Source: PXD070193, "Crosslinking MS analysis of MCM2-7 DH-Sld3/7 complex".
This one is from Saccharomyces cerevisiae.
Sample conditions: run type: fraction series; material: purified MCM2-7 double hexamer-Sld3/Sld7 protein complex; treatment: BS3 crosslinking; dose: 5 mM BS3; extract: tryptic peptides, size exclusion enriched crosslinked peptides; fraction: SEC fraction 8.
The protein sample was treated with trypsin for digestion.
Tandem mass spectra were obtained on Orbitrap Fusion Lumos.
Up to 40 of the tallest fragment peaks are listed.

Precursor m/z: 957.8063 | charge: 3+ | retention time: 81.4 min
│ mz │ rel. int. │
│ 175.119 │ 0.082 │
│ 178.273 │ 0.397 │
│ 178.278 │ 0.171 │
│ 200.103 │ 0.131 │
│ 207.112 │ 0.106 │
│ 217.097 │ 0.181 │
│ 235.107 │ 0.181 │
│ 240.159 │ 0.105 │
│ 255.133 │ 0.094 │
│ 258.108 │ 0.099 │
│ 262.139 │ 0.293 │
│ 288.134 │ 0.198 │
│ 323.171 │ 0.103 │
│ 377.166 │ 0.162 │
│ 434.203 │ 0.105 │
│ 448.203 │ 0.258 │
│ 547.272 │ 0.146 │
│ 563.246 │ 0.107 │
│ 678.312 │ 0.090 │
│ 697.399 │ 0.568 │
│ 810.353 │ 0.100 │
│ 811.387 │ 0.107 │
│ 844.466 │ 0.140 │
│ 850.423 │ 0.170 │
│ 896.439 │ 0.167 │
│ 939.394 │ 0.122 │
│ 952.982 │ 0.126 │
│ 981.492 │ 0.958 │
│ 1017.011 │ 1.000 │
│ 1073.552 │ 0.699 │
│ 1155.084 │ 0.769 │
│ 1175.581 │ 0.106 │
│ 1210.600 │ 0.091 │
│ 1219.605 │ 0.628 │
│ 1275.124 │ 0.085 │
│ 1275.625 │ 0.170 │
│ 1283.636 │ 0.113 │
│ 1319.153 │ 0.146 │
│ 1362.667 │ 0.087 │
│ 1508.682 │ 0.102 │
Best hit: FSAQEYLAGLK(+42.01)IMSDRNNLMVADDK
Reliability: highly likely, 90%
Other candidates: none close
Molecular formula: C124H199N33O41S2
Precursor error: +1.0 ppm
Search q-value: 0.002
From protein: DNA replication licensing factor MCM3 (MCM3, P24279)
Location: 943-967
Organism: Saccharomyces cerevisiae
Measured neutral mass: 2870.397 Da
Order not shown by the fragments: M13-D15, R16-L19, D24-K25
Ions assigned: internal AQ 200.103, a2 207.112, b2-H2O 217.097, b2 235.107, internal QE 258.108, y2 262.139, b3-H2O 288.134, y3 377.166, b4 434.203, y4 448.203, y5 547.272, b5 563.246, y6 678.312, y14++ 811.387, y15++ 896.439, y16++ 952.982, y17++ 981.492, y18++ 1017.011, y19++ 1073.552, y20++ 1155.084, y10 1175.581, y21-H2O++ 1210.600, y21++ 1219.605, y22-NH3++ 1275.124, y22-NH3++ isotope 1275.625, y22++ 1283.636, y23++ 1319.153, y24++ 1362.667, y13 1508.682